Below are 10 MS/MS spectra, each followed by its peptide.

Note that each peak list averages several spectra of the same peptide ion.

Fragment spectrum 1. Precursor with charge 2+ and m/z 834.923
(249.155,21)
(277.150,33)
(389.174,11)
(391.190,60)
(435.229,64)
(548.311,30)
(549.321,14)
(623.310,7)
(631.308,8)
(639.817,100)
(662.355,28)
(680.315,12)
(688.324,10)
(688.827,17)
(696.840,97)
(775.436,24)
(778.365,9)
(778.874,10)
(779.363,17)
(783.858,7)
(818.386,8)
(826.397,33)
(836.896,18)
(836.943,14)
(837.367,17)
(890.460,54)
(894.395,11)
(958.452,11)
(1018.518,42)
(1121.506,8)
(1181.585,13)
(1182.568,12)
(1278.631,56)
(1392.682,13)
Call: LYNPYQDLNLPYR
Reliability: 99%
Assigned peaks: a2 at 249.155, b2 at 277.150, internal PYQ at 389.174, b3 at 391.190, y3 at 435.229, y4 at 548.311, y4+i at 549.321, y10-NH3(2+) at 631.308, y10(2+) at 639.817, y5 at 662.355, y11-NH3(2+) at 688.324, y11-NH3(2+)+i at 688.827, y11(2+) at 696.840, y6 at 775.436, y12(2+) at 778.365, y12(2+)+i at 778.874, b6 at 779.363, prec-NH3(2+) at 826.397, y7 at 890.460, b7 at 894.395, y8 at 1018.518, b9 at 1121.506, y9 at 1181.585, y10 at 1278.631, y11 at 1392.682

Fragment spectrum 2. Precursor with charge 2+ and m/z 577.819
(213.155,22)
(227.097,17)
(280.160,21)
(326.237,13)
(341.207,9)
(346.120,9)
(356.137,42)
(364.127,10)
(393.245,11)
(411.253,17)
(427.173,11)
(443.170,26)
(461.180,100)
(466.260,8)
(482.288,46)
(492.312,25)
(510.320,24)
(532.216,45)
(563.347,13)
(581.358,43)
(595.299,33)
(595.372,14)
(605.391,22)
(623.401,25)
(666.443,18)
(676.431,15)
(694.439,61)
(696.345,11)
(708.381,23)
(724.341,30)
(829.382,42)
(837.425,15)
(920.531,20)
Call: LVLPSIAPEES
Reliability: 99%
Assigned peaks: b2 at 213.155, internal PE at 227.097, b3 at 326.237, y3-H2O at 346.120, internal PEE at 356.137, y3 at 364.127, internal LPSI at 411.253, internal APEE at 427.173, y4-H2O at 443.170, y4 at 461.180, internal PSIAP at 466.260, b5-H2O at 492.312, b5 at 510.320, y5 at 532.216, internal PSIAPE at 595.299, b6-H2O at 605.391, b6 at 623.401, a7 at 666.443, b7-H2O at 676.431, b7 at 694.439, y8 at 829.382, b9 at 920.531

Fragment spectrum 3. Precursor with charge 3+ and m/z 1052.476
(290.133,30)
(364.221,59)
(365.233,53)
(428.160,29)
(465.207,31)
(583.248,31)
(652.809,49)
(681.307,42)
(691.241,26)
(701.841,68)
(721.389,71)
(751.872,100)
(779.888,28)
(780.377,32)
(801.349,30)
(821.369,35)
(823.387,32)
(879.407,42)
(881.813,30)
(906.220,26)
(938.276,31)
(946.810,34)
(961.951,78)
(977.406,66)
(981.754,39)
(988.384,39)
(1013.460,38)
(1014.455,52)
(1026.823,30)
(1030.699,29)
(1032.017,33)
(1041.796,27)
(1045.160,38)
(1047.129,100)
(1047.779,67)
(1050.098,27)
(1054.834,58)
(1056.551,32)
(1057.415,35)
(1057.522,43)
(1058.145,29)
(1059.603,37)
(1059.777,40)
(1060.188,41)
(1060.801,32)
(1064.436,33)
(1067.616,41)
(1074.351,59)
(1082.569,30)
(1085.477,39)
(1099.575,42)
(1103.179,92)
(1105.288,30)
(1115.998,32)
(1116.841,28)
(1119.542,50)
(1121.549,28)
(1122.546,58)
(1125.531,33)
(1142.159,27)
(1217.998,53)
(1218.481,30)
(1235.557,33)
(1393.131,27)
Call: LLHGSNVPC[+57.0215]TSHVVGSNYC[+57.0215]FMNVYEDR
Reliability: 90%
Assigned peaks: b3 at 364.221, y5 at 681.307, b13(2+) at 701.841, b7 at 721.389, b15(2+) at 779.888, b15(2+)+i at 780.377, b16(2+) at 823.387, b18(2+) at 961.951, y20(2+) at 1217.998, y20(2+)+i at 1218.481

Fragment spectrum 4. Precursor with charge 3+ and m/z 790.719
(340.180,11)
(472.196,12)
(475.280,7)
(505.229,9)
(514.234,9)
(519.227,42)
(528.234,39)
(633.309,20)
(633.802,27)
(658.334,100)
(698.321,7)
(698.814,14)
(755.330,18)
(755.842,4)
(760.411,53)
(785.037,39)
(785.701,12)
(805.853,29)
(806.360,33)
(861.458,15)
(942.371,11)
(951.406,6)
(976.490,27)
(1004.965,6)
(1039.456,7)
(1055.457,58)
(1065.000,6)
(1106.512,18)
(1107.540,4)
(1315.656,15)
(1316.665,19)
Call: NKDDGSHTSIPLEDTPSTLTNK
Reliability: 90%
Assigned peaks: internal PLE at 340.180, y4 at 475.280, b10-H2O(2+) at 519.227, b10(2+) at 528.234, b12(2+) at 633.309, b12(2+)+i at 633.802, y12(2+) at 658.334, b14(2+) at 755.330, b14(2+)+i at 755.842, y7 at 760.411, prec-NH3(3+) at 785.037, b15(2+) at 805.853, b15(2+)+i at 806.360, y8 at 861.458, b9 at 942.371, y9 at 976.490, b19(2+) at 1004.965, b10 at 1055.457, y12 at 1315.656, y12+i at 1316.665

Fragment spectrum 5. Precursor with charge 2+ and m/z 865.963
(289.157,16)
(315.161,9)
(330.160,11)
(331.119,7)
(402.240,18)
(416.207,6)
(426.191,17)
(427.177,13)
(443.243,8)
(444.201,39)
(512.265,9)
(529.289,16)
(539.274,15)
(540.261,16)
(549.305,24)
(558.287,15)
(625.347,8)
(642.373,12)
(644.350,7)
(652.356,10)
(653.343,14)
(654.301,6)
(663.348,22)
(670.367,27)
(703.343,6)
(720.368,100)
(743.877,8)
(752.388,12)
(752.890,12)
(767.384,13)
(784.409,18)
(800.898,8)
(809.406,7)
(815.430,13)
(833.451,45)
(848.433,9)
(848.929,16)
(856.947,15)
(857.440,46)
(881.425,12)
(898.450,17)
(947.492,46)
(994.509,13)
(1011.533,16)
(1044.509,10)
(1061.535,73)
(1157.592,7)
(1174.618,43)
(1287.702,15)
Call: LNSELLNNLGNFINR
Reliability: 99%
Assigned peaks: y2 at 289.157, b3 at 315.161, internal SEL at 330.160, internal NSE at 331.119, y3 at 402.240, a4 at 416.207, b4-H2O at 426.191, b4-NH3 at 427.177, internal SELL at 443.243, b4 at 444.201, b5-H2O at 539.274, b5-NH3 at 540.261, y4 at 549.305, a6 at 642.373, y11(2+) at 644.350, b6-H2O at 652.356, b6-NH3 at 653.343, y5 at 663.348, b6 at 670.367, y6-NH3 at 703.343, y6 at 720.368, y13-NH3(2+) at 743.877, y13(2+) at 752.388, y13(2+)+i at 752.890, b7-NH3 at 767.384, b7 at 784.409, y14-NH3(2+) at 800.898, y14(2+) at 809.406, y7 at 833.451, prec-H2O(2+) at 856.947, prec-NH3(2+) at 857.440, b8-NH3 at 881.425, b8 at 898.450, y8 at 947.492, b9-NH3 at 994.509, b9 at 1011.533, y9-NH3 at 1044.509, y9 at 1061.535, y10-NH3 at 1157.592, y10 at 1174.618, y11 at 1287.702

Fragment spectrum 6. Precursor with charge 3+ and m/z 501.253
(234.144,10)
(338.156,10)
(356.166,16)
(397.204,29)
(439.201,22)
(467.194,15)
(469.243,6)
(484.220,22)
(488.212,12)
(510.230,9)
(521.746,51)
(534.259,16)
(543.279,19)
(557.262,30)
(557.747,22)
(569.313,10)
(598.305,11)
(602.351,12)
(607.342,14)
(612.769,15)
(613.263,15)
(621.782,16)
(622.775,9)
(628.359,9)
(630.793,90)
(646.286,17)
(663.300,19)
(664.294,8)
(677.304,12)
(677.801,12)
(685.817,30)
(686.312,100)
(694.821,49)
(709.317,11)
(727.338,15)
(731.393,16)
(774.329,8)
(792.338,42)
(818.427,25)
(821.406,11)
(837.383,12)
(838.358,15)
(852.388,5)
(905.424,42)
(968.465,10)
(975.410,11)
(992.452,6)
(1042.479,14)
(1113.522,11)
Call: LQFAHLEEHYSK
Reliability: 99%
Assigned peaks: y2 at 234.144, internal FAH at 356.166, y3 at 397.204, internal FAHL at 469.243, internal QFAH at 484.220, y8(2+) at 521.746, y4 at 534.259, y9(2+) at 557.262, y10-H2O(2+) at 621.782, y10(2+) at 630.793, y5-NH3 at 646.286, y5 at 663.300, y5+i at 664.294, y11-H2O(2+) at 685.817, y11-NH3(2+) at 686.312, y11(2+) at 694.821, y6-H2O at 774.329, y6 at 792.338, b7-H2O at 821.406, y7 at 905.424, b8 at 968.465, y8 at 1042.479, y9 at 1113.522

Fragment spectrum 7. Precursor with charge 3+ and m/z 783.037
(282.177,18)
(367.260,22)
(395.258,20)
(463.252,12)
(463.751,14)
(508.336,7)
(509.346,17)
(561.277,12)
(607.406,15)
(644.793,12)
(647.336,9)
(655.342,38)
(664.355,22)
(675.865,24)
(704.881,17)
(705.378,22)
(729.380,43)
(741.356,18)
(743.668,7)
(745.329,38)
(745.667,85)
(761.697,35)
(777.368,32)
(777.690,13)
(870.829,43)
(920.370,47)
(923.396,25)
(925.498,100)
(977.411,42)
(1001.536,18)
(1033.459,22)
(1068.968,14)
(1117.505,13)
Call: LPAILVC[+57.0215]ENNHYGM[+15.9949]GTAEWR
Reliability: 90%
Assigned peaks: b3 at 282.177, a4 at 367.260, b4 at 395.258, b5 at 508.336, y4 at 561.277, b6 at 607.406, b13(2+) at 741.356, y19(3+) at 745.329, y19(3+)+i at 745.667, prec-CH4SO(3+) at 761.697, prec-NH3(3+) at 777.368, prec-NH3(3+)+i at 777.690, y14(2+) at 870.829, y15(2+) at 920.370, y8 at 923.396, y17(2+) at 1033.459, y18(2+) at 1068.968, y19(2+) at 1117.505

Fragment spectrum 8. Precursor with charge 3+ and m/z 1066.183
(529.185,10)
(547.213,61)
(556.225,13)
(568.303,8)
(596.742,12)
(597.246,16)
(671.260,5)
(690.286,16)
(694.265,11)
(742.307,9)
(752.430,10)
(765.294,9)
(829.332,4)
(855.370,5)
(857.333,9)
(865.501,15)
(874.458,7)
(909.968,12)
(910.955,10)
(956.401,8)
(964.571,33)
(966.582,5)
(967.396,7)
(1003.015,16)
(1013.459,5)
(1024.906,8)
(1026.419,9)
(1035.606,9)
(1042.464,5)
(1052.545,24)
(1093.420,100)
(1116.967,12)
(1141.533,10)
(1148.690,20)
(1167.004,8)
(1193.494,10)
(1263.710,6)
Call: LGTPAQALLVAIDPSNDAAWVPC[+57.0215]AAC[+57.0215]AGC[+57.0215]AR
Reliability: 90%
Assigned peaks: y10(2+) at 547.213, internal PSNDAA at 556.225, b6 at 568.303, y11(2+) at 596.742, y11(2+)+i at 597.246, y6 at 694.265, b9 at 865.501, b10 at 964.571, y18(2+) at 967.396, y19(2+) at 1024.906, b11 at 1035.606, y10 at 1093.420, y21(2+) at 1116.967, b12 at 1148.690, b13 at 1263.710

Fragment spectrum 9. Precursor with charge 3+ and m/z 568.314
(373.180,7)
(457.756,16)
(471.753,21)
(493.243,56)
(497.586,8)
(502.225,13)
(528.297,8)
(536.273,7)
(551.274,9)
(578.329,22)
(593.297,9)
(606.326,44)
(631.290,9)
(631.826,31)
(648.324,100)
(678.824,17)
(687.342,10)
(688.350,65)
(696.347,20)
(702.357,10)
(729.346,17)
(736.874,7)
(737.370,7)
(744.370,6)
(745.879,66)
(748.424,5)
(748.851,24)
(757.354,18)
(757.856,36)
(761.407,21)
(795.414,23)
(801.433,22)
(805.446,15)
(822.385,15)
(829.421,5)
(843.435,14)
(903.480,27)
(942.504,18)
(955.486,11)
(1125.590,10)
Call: LVVEHGLGHLPFQEK
Reliability: 99%
Assigned peaks: internal PFQ at 373.180, b9(2+) at 471.753, y13(3+) at 497.586, internal PFQE at 502.225, b10(2+) at 528.297, y4 at 551.274, y11(2+) at 631.826, y5 at 648.324, y12-H2O(2+) at 687.342, y12(2+) at 696.347, y13-H2O(2+) at 736.874, y13-NH3(2+) at 737.370, y13(2+) at 745.879, b7 at 748.424, y6 at 761.407, y14(2+) at 795.414, b8 at 805.446, b9 at 942.504, y8 at 955.486, y10 at 1125.590

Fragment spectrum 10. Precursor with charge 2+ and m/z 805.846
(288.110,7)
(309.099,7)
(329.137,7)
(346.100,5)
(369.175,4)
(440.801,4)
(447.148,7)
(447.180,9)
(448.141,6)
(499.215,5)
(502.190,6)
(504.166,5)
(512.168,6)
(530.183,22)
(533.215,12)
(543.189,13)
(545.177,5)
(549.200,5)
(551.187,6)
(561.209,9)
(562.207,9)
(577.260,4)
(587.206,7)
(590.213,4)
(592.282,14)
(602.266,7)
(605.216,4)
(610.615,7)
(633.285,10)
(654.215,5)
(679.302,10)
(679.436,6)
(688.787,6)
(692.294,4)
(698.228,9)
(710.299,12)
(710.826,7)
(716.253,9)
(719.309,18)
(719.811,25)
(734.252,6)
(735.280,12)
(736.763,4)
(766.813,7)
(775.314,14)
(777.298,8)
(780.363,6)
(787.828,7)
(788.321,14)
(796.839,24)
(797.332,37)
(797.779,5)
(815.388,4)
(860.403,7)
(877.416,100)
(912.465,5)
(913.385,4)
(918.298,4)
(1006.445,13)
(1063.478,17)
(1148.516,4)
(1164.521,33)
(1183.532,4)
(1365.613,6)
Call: [+42.0106]-MN[+0.9840]GTTGEPTSTETNK
Reliability: 99%
Assigned peaks: internal TGE at 288.110, b3 at 346.100, b4 at 447.148, b5-H2O at 530.183, b6-H2O at 587.206, y5 at 592.282, b6 at 605.216, y12(2+) at 633.285, y6 at 679.302, y14-H2O(2+) at 710.299, b7-H2O at 716.253, y14(2+) at 719.309, y14(2+)+i at 719.811, b7 at 734.252, y7 at 780.363, prec-H2O(2+) at 796.839, prec-NH3(2+) at 797.332, y8-NH3 at 860.403, y8 at 877.416, y9 at 1006.445, y10 at 1063.478, y11 at 1164.521

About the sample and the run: Sample organism: Zea mays. How were the ions fragmented? By CID.